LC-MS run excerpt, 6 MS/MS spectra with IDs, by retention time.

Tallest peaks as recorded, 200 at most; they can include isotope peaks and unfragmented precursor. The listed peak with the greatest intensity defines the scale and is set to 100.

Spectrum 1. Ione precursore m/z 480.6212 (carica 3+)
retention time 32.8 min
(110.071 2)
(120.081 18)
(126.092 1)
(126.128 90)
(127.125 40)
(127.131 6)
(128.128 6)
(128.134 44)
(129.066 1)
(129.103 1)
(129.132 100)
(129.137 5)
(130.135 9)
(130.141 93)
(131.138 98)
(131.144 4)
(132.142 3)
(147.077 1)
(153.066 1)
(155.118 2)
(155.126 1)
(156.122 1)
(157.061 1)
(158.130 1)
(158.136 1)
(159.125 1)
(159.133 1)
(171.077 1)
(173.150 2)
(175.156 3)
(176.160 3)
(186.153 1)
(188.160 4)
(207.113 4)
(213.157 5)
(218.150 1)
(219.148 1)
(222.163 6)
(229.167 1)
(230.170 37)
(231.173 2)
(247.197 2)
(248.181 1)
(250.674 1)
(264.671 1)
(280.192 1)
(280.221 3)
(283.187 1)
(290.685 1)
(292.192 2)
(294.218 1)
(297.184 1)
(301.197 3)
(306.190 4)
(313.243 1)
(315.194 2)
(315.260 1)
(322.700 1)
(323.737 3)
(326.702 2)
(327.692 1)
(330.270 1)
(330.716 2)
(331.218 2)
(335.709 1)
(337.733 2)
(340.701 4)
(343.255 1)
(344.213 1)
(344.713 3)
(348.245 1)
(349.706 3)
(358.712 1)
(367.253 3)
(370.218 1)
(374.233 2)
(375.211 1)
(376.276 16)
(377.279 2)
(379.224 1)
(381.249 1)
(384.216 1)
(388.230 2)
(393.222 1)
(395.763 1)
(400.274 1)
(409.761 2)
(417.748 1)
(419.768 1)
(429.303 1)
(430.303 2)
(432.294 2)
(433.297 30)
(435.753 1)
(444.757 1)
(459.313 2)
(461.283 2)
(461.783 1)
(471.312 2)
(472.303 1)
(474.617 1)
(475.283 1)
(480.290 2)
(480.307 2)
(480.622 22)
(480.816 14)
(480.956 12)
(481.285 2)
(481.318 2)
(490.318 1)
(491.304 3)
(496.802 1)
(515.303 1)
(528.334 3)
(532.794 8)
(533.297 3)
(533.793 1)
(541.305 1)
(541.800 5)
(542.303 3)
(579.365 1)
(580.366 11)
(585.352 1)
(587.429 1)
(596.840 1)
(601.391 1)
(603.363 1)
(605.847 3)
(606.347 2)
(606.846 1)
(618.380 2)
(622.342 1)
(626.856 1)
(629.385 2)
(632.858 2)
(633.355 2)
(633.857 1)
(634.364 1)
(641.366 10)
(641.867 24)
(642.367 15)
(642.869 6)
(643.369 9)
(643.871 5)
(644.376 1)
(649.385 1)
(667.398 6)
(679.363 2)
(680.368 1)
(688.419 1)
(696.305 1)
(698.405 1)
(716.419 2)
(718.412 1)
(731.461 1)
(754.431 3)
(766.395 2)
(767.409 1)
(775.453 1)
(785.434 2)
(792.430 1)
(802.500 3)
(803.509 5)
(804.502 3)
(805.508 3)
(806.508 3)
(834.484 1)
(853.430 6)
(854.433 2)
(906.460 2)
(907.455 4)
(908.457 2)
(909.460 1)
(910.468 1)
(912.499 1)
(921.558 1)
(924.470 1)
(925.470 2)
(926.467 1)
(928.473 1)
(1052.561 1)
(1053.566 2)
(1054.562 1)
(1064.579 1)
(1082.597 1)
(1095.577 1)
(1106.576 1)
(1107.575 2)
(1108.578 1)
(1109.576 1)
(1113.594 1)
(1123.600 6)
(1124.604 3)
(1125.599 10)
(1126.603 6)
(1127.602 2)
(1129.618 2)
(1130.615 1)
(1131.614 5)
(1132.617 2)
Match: [+229.1629]-K[+229.1629]SSGMDK[+229.1629]
Match confidence: 90%
Next best: none close
Explained intensity: 60%
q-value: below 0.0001
Protein: Zinc finger protein 148 (ZNF148, Q9UQR1)
Peak labels: 129.132 reporter, 131.138 reporter, 130.141 reporter, 126.128 reporter, 128.134 reporter, 127.125 reporter, 230.170 intact tag, 480.622 parent 3+, 376.276 y1, 480.956 parent 3+ 13C, 130.135 reporter, 532.794 b6 2+, 127.131 reporter, 853.430 y6, 128.128 reporter, 129.137 reporter, 131.144 reporter, 491.304 y2, 533.297 b6 2+ 13C, 132.142 reporter 13C, 679.363 y4, 231.173 intact tag 13C, 337.733 b2 2+, 766.395 y5, 409.761 b4 2+, 377.279 y1 13C, 854.433 y6 13C, 1064.579 b6, 475.283 b5 2+, 294.218 b1 2+, 622.342 y3, 587.429 b1, 381.249 b3 2+, 680.368 y4 13C, 474.617 parent-H2O 3+, 533.793 b6 2+ 13C2

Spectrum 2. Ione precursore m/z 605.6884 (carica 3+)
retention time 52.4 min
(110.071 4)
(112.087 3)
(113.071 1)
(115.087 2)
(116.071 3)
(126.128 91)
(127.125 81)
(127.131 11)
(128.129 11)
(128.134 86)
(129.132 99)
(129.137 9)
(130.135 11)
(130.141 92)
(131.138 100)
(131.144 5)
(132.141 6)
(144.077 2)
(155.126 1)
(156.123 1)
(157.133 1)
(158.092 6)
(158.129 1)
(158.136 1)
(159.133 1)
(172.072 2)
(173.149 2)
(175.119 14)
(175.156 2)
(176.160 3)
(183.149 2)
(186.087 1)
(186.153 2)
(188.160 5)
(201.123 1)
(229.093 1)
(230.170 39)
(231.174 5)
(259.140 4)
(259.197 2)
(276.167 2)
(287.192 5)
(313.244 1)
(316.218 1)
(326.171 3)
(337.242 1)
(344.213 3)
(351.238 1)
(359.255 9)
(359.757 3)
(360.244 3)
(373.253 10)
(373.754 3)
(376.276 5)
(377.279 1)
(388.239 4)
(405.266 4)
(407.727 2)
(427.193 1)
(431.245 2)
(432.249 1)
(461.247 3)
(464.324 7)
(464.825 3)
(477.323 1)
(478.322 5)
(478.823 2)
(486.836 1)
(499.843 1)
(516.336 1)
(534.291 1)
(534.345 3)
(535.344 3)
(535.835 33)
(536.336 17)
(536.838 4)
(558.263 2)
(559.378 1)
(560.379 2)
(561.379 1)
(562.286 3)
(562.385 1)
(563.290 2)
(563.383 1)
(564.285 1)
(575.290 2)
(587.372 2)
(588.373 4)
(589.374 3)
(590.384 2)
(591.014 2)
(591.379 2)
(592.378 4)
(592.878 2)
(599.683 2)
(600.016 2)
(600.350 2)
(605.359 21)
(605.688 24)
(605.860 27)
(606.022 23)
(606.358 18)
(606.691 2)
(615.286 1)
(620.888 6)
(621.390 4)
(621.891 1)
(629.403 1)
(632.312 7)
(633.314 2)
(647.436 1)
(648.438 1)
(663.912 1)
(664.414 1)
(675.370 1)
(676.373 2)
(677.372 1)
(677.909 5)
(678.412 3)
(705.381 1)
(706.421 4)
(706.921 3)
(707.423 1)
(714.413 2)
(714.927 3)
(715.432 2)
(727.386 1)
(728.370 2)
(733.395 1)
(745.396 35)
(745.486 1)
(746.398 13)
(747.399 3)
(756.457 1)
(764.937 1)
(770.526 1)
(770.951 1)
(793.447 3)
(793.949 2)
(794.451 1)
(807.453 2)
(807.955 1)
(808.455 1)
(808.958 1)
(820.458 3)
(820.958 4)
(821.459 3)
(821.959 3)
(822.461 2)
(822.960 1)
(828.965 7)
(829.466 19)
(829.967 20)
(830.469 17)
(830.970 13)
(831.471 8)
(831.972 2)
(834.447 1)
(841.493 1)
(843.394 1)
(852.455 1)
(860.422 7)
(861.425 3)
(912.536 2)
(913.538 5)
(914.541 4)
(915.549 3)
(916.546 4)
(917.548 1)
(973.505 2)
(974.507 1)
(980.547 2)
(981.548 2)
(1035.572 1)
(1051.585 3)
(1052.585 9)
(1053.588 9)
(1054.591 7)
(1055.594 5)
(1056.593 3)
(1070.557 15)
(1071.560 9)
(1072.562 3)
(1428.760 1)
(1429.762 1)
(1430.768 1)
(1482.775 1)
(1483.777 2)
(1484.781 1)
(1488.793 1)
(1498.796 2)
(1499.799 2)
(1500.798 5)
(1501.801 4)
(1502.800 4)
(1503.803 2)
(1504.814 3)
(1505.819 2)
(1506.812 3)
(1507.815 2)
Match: [+229.1629]-GTK[+229.1629]PIDLGNGQTR
Match confidence: 99%
Next best: none close
Explained intensity: 71%
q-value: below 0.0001
Protein: Fumarylacetoacetase (FAH, P16930)
Peak labels: 131.138 reporter, 129.132 reporter, 130.141 reporter, 126.128 reporter, 128.134 reporter, 127.125 reporter, 230.170 intact tag, 745.396 y7, 535.835 b6 2+, 605.688 parent 3+, 606.022 parent 3+ 13C, 606.358 parent 3+ 13C2, 536.336 b6 2+ 13C, 1070.557 y10, 175.119 y1, 746.398 y7 13C, 130.135 reporter, 127.131 reporter, 128.129 reporter, 373.253 b3 2+, 129.137 reporter, 1071.560 y10 13C, 632.312 y6, 860.422 y8, 158.092 y1-NH3, 620.888 b8 2+, 132.141 reporter 13C, 131.144 reporter, 677.909 b9 2+, 478.322 b5 2+, 231.174 intact tag 13C, 287.192 b1, 536.838 b6 2+ 13C2, 592.378 b7 2+, 706.421 b10 2+, 388.239 b2, 621.390 b8 2+ 13C, 259.140 y2-NH3, 678.412 b9 2+ 13C, 706.921 b10 2+ 13C, 373.754 b3 2+ 13C, 861.425 y8 13C, 360.244 a2, 112.087 immonium R-NH3, 326.171 internal-PID, 461.247 y4, 1072.562 y10 13C2, 747.399 y7 13C2, 558.263 y5-NH3, 600.016 parent-NH3 3+, 728.370 y7-NH3, 276.167 y2, 633.314 y6 13C, 592.878 b7 2+ 13C, 478.823 b5 2+ 13C, 606.691 parent 3+ 13C3, 144.077 internal-GN-CO, 172.072 internal-GN, 714.413 y11 2+, 600.350 parent-NH3 3+ 13C, 259.197 a1, 599.683 parent-H2O 3+, 575.290 y5, 973.505 y9, 843.394 y8-NH3, 229.093 internal-GNG, 707.423 b10 2+ 13C2, 764.937 y12 2+, 727.386 y7-H2O, 186.087 internal-GQ, 621.891 b8 2+ 13C2, 615.286 y6-NH3, 974.507 y9 13C
Likely interfering peptide: [+229.1629]-GGSMLGTK[+229.1629], 2+, precursor 604.86. Ions: 344.213 b2, 376.276 y1, 431.245 b3, 477.323 y2, 534.345 y3, 562.286 b4, 675.370 b5

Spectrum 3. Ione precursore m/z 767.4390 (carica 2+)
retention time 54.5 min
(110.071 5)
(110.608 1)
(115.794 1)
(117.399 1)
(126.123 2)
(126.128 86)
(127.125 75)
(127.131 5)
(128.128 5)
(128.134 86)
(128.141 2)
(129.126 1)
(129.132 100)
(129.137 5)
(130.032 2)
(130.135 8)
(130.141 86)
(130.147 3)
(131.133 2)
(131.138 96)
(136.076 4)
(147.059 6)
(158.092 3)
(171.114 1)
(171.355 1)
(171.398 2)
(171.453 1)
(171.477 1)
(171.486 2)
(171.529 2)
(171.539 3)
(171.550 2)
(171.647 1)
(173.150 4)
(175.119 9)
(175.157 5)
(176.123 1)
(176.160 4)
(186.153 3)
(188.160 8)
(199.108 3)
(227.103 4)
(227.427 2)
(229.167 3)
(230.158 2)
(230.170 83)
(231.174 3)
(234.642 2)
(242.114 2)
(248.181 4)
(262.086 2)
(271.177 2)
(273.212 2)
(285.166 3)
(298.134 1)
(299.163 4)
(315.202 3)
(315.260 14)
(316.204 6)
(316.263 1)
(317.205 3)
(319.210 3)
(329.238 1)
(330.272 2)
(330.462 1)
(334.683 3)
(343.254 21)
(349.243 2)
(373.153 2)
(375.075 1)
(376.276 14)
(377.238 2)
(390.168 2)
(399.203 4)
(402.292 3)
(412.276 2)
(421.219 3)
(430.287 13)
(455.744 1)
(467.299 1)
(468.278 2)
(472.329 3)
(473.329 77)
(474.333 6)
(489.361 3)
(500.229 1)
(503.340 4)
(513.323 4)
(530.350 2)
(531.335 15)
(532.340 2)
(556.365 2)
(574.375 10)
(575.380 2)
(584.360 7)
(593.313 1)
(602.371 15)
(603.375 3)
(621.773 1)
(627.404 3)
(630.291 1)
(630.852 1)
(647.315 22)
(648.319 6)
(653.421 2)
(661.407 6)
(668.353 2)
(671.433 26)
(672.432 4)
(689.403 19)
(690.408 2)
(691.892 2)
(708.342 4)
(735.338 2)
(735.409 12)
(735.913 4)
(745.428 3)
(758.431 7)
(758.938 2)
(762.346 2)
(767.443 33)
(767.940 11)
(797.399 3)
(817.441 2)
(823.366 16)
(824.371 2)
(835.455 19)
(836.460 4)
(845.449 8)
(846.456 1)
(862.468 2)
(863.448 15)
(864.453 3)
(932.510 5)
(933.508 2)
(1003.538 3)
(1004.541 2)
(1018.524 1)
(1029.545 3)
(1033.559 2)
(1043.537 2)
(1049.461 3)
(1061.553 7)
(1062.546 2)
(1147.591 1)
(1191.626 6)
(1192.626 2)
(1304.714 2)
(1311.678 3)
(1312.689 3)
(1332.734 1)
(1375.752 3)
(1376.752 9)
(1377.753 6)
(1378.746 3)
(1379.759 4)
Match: [+229.1629]-LSTASC[+71.0371]PTPK[+229.1629]
Match confidence: 90%
Next best: none close
Protein: Gephyrin (GPHN, Q9NQX3)
Peak labels: 129.132 reporter, 131.138 reporter, 126.128 reporter, 128.134 reporter, 130.141 reporter, 230.170 intact tag, 473.329 y2, 127.125 reporter, 767.443 parent 2+, 671.433 y4, 343.254 b1, 689.403 b5, 835.455 a6, 863.448 b6, 602.371 b4, 531.335 b3, 376.276 y1, 315.260 a1, 430.287 b2, 767.940 parent 2+ 13C, 574.375 y3, 130.135 reporter, 845.449 b6-H2O, 1061.553 b8, 758.431 parent-H2O 2+, 584.360 b4-H2O, 474.333 y2 13C, 661.407 a5, 1191.626 y9, 128.128 reporter, 932.510 y6, 129.137 reporter, 127.131 reporter, 672.432 y4 13C, 513.323 b3-H2O, 836.460 a6 13C, 503.340 a3, 402.292 a2, 1003.538 y7, 864.453 b6 13C, 130.147 reporter, 199.108 internal-PT, 603.375 b4 13C, 231.174 intact tag 13C, 1033.559 a8, 412.276 b2-H2O, 1043.537 b8-H2O, 690.408 b5 13C, 128.141 reporter, 262.086 internal-SC[+71.0371], 653.421 y4-H2O, 556.365 y3-H2O, 1192.626 y9 13C, 575.380 y3 13C, 373.153 internal-C[+71.0371]PT, 532.340 b3 13C, 758.938 parent-H2O 2+ 13C, 933.508 y6 13C, 1004.541 y7 13C, 126.123 reporter, 131.133 reporter, 171.114 internal-PT-CO, 316.263 a1 13C, 846.456 b6-H2O 13C, 129.126 reporter

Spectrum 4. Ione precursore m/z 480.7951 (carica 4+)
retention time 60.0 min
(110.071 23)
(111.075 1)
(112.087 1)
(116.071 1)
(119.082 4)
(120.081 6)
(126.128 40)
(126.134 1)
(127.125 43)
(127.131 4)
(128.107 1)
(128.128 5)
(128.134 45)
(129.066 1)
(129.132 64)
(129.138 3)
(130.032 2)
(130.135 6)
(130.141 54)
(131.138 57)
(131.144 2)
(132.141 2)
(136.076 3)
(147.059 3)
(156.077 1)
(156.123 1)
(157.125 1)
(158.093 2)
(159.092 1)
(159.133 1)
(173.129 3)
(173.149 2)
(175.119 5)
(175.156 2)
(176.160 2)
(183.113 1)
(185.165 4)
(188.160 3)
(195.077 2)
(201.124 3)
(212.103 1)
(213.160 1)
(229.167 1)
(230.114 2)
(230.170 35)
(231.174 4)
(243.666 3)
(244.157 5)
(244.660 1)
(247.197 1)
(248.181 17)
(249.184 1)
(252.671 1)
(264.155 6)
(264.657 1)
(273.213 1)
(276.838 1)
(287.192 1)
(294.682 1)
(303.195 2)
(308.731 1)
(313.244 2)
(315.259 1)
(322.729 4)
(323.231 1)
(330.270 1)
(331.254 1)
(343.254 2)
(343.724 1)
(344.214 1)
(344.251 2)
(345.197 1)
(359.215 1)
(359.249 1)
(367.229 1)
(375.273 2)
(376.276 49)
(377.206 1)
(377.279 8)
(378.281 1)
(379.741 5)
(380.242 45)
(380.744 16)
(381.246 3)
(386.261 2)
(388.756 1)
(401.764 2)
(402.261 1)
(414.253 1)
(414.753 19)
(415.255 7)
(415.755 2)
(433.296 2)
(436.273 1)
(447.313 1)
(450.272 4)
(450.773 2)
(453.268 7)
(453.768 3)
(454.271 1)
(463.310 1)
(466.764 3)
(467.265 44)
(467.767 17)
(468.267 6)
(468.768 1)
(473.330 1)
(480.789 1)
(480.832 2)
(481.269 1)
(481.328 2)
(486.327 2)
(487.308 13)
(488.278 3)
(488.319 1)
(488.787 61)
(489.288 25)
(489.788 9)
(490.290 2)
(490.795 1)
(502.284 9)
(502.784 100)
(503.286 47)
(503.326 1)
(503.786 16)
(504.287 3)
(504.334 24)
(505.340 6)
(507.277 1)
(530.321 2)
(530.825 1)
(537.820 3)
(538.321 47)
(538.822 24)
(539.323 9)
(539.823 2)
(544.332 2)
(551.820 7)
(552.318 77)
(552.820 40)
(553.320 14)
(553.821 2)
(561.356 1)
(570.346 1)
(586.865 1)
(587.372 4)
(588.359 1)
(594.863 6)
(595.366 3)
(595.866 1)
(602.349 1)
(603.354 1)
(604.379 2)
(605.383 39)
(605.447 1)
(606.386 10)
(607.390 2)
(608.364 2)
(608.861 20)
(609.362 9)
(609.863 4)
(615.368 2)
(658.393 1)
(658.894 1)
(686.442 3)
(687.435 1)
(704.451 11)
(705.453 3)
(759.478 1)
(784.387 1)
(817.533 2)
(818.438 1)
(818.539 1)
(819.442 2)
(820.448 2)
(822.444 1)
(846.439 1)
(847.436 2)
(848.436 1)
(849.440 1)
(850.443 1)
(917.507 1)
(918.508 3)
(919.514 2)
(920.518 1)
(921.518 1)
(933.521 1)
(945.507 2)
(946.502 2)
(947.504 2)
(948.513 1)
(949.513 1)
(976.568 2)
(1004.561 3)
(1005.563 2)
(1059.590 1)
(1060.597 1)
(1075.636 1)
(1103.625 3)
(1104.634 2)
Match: [+229.1629]-GK[+229.1629]DC[+71.0371]AVIVTQK[+229.1629]
Match confidence: 90%
Next best: none close
Protein: Proteasome subunit alpha type-6 (PSMA6, P60900)
Peak labels: 502.784 b5 2+, 552.318 b6 2+, 129.132 reporter, 131.138 reporter, 130.141 reporter, 376.276 y1, 503.286 b5 2+ 13C, 380.242 b3 2+, 128.134 reporter, 467.265 b4 2+, 127.125 reporter, 552.820 b6 2+ 13C, 126.128 reporter, 605.383 y3, 230.170 intact tag, 504.334 y2, 608.861 b7 2+, 467.767 b4 2+ 13C, 503.786 b5 2+ 13C2, 380.744 b3 2+ 13C, 553.320 b6 2+ 13C2, 487.308 y2-NH3, 704.451 y4, 606.386 y3 13C, 609.362 b7 2+ 13C, 377.279 y1 13C, 130.135 reporter, 505.340 y2 13C, 468.267 b4 2+ 13C2, 244.157 y2-NH3 2+, 128.128 reporter, 127.131 reporter, 609.863 b7 2+ 13C2, 231.174 intact tag 13C, 322.729 b2 2+, 587.372 y3-H2O, 185.165 internal-VI-CO, 381.246 b3 2+ 13C2, 129.138 reporter, 1004.561 b5, 705.453 y4 13C, 173.129 internal-VT-CO, 201.124 internal-VT, 686.442 y4-H2O, 504.287 b5 2+ 13C3, 1103.625 b6, 230.114 internal-TQ, 132.141 reporter 13C, 553.821 b6 2+ 13C3, 486.327 y2-H2O, 817.533 y5, 131.144 reporter, 303.195 y3 2+, 1005.563 b5 13C, 607.390 y3 13C2, 1104.634 b6 13C, 976.568 a5, 1075.636 a6, 933.521 b4, 294.682 y3-NH3 2+, 588.359 y3-NH3, 468.768 b4 2+ 13C3, 213.160 internal-VI, 244.660 y2-NH3 2+ 13C, 252.671 y2 2+, 359.249 y1-NH3, 344.214 y4-NH3 2+, 212.103 internal-TQ-H2O, 183.113 internal-VT-H2O, 287.192 b1, 378.281 y1 13C2, 759.478 b3, 658.393 b8 2+, 343.724 y4-H2O 2+, 126.134 reporter, 323.231 b2 2+ 13C, 818.539 y5 13C, 658.894 b8 2+ 13C

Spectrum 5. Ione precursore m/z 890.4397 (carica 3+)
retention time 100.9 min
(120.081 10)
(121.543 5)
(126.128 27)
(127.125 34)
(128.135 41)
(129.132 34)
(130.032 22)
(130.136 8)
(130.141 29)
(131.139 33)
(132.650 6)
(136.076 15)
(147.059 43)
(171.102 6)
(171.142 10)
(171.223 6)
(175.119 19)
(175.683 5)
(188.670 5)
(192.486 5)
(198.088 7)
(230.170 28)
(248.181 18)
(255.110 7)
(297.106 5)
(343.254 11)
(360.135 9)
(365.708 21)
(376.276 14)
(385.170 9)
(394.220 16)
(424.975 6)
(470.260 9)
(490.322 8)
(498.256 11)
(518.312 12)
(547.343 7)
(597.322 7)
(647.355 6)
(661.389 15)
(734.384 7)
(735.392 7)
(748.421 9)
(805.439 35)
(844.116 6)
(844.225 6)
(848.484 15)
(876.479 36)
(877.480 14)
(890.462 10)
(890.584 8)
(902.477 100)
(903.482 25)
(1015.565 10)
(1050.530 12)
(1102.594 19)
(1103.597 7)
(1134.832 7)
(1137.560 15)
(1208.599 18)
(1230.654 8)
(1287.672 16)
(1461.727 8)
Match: [+229.1629]-LFGNSGAC[+71.0371]SAC[+71.0371]GQSIPASELVMR
Match confidence: 90%
Next best: none close
Protein: LIM domain transcription factor LMO4 (LMO4, P61968)
Peak labels: 902.477 y8, 128.135 reporter, 876.479 b7, 805.439 b6, 127.125 reporter, 129.132 reporter, 131.139 reporter, 130.141 reporter, 230.170 intact tag, 126.128 reporter, 903.482 y8 13C, 175.119 y1, 1102.594 y10, 1208.599 b10, 1287.672 y12, 661.389 b4, 1137.560 b9, 848.484 a7, 877.480 b7 13C, 1050.530 b8, 518.312 y4, 343.254 b1, 498.256 internal-PASEL, 1015.565 y9, 120.081 immonium F, 385.170 internal-PASE, 360.135 internal-C[+71.0371]GQ, 748.421 b5, 1461.727 y13, 130.136 reporter, 490.322 b2, 1230.654 y11, 1103.597 y10 13C, 597.322 internal-PASELV, 547.343 b3, 734.384 y6, 647.355 y5

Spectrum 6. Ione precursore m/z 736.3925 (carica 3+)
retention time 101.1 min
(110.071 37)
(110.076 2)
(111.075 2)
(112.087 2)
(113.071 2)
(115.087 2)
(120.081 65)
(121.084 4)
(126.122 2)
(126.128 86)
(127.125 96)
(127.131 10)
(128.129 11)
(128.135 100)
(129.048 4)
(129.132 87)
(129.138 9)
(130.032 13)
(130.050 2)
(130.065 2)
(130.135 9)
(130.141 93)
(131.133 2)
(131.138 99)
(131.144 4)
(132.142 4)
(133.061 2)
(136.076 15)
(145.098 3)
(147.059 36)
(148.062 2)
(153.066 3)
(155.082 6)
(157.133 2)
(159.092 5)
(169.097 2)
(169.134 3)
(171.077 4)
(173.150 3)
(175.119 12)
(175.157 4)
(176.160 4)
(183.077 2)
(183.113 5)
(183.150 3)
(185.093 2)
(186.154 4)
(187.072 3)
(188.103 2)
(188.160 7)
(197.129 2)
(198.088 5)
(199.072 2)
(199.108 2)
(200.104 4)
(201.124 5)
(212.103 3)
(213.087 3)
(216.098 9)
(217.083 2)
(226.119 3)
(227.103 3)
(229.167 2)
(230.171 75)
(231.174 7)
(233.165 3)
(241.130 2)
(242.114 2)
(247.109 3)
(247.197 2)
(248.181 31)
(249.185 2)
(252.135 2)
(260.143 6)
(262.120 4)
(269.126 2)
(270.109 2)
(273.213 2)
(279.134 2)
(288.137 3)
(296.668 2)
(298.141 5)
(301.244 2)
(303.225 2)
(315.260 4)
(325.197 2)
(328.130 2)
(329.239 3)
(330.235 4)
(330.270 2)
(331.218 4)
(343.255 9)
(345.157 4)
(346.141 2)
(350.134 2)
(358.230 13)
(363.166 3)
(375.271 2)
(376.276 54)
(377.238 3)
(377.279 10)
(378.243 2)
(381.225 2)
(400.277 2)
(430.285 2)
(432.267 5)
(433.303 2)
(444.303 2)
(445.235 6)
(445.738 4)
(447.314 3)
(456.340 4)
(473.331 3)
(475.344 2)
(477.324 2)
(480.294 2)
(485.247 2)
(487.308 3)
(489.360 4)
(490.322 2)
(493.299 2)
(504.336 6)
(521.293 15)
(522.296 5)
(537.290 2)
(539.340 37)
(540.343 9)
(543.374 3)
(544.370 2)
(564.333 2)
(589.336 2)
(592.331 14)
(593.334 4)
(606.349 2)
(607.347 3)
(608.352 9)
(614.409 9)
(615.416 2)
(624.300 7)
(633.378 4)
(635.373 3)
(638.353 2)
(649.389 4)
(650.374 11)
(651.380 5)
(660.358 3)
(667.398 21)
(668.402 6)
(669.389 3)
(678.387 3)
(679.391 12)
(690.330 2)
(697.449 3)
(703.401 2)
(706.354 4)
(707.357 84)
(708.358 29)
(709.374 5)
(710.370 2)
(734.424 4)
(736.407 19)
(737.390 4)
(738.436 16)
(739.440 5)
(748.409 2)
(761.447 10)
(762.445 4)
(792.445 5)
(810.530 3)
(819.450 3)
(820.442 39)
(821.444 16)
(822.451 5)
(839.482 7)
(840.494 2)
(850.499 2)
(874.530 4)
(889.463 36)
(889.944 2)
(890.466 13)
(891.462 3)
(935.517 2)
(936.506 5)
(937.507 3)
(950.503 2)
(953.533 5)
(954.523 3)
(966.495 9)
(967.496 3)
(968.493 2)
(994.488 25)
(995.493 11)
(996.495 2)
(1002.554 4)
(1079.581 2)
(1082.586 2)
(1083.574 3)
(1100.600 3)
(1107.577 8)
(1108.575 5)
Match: [+229.1629]-QYADIC[+71.0371]LFNTAQYK[+229.1629]
Match confidence: 90%
Next best: none close
Protein: Beta-arrestin-1 (ARRB1, P49407)
Peak labels: 128.135 reporter, 131.138 reporter, 127.125 reporter, 130.141 reporter, 129.132 reporter, 126.128 reporter, 707.357 b4, 230.171 intact tag, 120.081 immonium F, 376.276 y1, 820.442 b5, 539.340 y2, 708.358 b4 13C, 994.488 b6, 667.398 y3, 738.436 y4, 821.444 b5 13C, 136.076 immonium Y, 521.293 b2, 592.331 b3, 358.230 b1, 128.129 reporter, 995.493 b6 13C, 650.374 y3-NH3, 127.131 reporter, 377.279 y1 13C, 216.098 internal-NT, 966.495 a6, 130.135 reporter, 540.343 y2 13C, 129.138 reporter, 1107.577 b7, 231.174 intact tag 13C, 839.482 y5, 260.143 internal-IC[+71.0371]-CO, 668.402 y3 13C, 953.533 y6, 198.088 internal-NT-H2O, 651.380 y3-NH3 13C, 792.445 a5, 739.440 y4 13C, 522.296 b2 13C, 1108.575 b7 13C, 936.506 y6-NH3, 822.451 b5 13C2, 262.120 internal-FN, 132.142 reporter 13C, 345.157 internal-FNT-H2O, 131.144 reporter, 330.235 a1, 649.389 y3-H2O, 200.104 internal-AQ, 593.334 b3 13C, 121.084 immonium F 13C, 967.496 a6 13C, 363.166 internal-FNT, 1083.574 y7-NH3, 1100.600 y7, 607.347 y8 2+, 288.137 internal-IC[+71.0371], 187.072 internal-AD, 937.507 y6-NH3 13C, 690.330 b4-NH3, 996.495 b6 13C2, 968.493 a6 13C2, 126.122 reporter, 493.299 a2, 564.333 a3, 131.133 reporter, 188.103 internal-NT-CO, 350.134 internal-YAD, 1082.586 y7-H2O, 935.517 y6-H2O, 1079.581 a7
Likely interfering peptide: [+229.1629]-LLSAM[+15.9949]LVSEGDLTEQK[+229.1629], 3+, precursor 736.75. Ions: 456.340 b2, 504.336 y2, 543.374 b3, 614.409 b4, 633.378 y3, 734.424 y4, 761.447 b5, 874.530 b6

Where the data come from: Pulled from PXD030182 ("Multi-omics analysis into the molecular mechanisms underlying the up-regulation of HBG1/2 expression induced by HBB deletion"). Source organism: Homo sapiens. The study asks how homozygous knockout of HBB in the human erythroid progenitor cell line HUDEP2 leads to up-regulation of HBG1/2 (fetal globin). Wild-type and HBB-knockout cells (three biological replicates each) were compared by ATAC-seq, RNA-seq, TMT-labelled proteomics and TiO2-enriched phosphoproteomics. Conditions of this sample: strain: HUDEP2; material: cells; mixed conditions: wild type and HBB knockout. Protease used: trypsin. The instrument in this experiment was LTQ Orbitrap; ions were fragmented by HCD.